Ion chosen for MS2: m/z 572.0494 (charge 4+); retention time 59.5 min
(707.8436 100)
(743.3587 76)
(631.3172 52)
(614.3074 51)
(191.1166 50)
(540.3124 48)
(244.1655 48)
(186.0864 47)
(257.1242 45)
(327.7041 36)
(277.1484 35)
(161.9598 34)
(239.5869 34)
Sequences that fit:
1) NAAILGLFASTMDVLHYSHPK [90%]
Modifications: none
Formula: C104H161N27O29S
Theoretical neutral mass: 2284.1674 Da
Precursor error: +0.5 ppm
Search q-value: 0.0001
Protein match: NADH dehydrogenase [ubiquinone] 1 alpha subcomplex subunit 11 (NEZAVI_LOCUS12036, A0A9P0HIY3)
Location: 38-58
Taxon: Nezara viridula
Peak identities: 244.17 is y2, 191.12 is y3²⁺, 631.32 is y5, 707.84 is y12²⁺, 743.36 is y13²⁺, 186.09 is b2, 257.12 is b3, 540.31 is b6

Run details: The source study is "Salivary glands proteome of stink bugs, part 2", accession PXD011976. Organism: Nezara viridula. The sample: material: salivary glands; sex and stage: mature female; extract: soluble protein extract, trypsin digest. Digestion of the proteins employed trypsin. What were the spectra measured on? Q Exactive Plus.